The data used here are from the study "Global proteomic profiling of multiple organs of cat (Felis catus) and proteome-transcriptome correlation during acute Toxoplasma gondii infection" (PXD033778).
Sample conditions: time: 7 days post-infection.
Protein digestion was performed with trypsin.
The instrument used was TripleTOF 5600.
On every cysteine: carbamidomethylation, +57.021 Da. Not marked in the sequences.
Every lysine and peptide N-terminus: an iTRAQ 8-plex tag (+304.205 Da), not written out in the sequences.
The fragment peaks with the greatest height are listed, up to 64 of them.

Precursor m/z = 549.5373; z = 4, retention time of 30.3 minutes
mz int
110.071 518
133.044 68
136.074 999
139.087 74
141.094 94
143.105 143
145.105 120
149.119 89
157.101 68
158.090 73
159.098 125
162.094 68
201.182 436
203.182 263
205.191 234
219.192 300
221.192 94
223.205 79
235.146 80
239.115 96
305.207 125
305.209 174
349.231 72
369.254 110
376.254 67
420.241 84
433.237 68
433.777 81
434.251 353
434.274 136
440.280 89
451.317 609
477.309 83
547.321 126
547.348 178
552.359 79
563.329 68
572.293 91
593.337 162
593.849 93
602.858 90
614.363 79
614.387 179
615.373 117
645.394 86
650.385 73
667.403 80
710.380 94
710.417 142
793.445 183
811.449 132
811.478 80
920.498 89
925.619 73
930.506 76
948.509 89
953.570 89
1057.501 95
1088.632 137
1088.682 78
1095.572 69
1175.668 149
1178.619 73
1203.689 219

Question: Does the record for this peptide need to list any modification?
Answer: None.

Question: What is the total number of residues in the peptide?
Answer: Number of residues: 13.

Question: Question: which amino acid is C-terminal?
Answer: Lysine, symbol K.

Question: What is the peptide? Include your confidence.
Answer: {"EIYTHFTCATDTK": 0.99}

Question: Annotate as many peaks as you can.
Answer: 451.317 = y1; 552.359 = y2; 420.241 = y5²⁺; 434.251 = b1; 811.449 = b4; 948.509 = b5; 1095.572 = b6; 793.445 = b4-H2O; 930.506 = b5-H2O; 1178.619 = b7-H2O; 110.071 = Imm-H; 133.044 = Imm-C(cam); 136.074 = Imm-Y

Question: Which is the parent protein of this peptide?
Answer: Guanine nucleotide-binding protein G(i) subunit alpha-2 (GNAI2, A0ABI8ARD0), residues 400 to 412; the same sequence is also encoded elsewhere (other genes: 2).

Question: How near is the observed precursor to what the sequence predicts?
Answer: Error in ppm: +0.5 (calculated m/z 549.5370).

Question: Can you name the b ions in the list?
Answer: b1, b4, b5 and b6.